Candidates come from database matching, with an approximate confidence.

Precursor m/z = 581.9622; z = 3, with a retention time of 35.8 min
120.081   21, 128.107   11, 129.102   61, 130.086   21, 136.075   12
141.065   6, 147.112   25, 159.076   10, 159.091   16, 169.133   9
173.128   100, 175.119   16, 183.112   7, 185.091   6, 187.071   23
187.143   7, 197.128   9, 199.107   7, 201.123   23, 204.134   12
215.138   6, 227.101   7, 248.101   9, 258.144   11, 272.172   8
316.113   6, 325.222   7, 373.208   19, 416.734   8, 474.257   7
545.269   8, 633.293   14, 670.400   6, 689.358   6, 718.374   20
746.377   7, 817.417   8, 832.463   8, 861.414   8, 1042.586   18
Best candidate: TVGEEGEPVKPFTPEK - 90%
Modifications: none
Chemical formula: C78H122N18O27
Explained intensity: 69%
Bonds covered: 7 of 15
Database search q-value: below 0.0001
From protein: HSPB1-associated protein 1 (Hspbap1, Q8BK58)
Species: Mus musculus
Fragment annotation: imm(F) at 120.081 | y(1)-H2O at 129.102 | y(1)-NH3 at 130.086 | y(1) at 147.112 | int GE-CO at 159.076 | int PV-CO at 169.133 | a(2) at 173.128 | b(2)-H2O at 183.112 | int GE at 187.071 | int PV at 197.128 | int TP at 199.107 | b(2) at 201.123 | int EP at 227.101 | b(3) at 258.144 | int GEE at 316.113 | int PVK at 325.222 | y(3) at 373.208 | y(4) at 474.257 | y(6) at 718.374 | y(9) at 1042.586

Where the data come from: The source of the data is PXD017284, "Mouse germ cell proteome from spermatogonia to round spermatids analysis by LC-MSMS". Taxon: Mus musculus. Sample details: material: male germ cells; fraction: fraction 1. The proteins were cleaved with trypsin. Note that the data were acquired on Q Exactive HF with HCD fragmentation.